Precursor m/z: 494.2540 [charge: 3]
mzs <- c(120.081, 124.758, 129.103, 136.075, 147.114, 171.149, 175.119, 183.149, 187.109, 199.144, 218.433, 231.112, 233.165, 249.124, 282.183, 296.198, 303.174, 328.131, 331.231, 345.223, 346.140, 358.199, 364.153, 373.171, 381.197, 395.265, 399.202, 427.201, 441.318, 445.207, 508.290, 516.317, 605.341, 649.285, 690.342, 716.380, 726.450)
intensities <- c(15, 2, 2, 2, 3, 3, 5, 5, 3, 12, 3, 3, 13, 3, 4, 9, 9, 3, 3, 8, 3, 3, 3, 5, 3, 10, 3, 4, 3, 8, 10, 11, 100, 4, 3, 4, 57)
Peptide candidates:
1. EFSVADVQPYAVR: near certain
Modified residues: none
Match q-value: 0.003
Species: Trichoplusia ni
Stretches of unproven order: E1-S3, V4-D6, V7-Q8, A11-V12
Matched peaks:
120.081  immonium F
136.075  immonium Y
175.119  y1
187.109  int SV
249.124  a2
303.174  y5^2+
345.223  y3
346.140  b3-18
364.153  b3
373.171  int SVAD
445.207  b4-18
508.290  y4
605.341  y5
649.285  b6
716.380  y6-17

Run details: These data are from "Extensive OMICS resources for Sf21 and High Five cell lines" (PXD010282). Species listed for the study: Spodoptera frugiperda and Trichoplusia ni. Conditions of this sample: strain: High Five; material: cells; extract: tryptic peptides, high pH reversed-phase prefractionated; method: MaxQuant Andromeda peak list, HCD FTMS. Digestion enzyme: trypsin. Note that fragments of known charge are reported as if singly charged.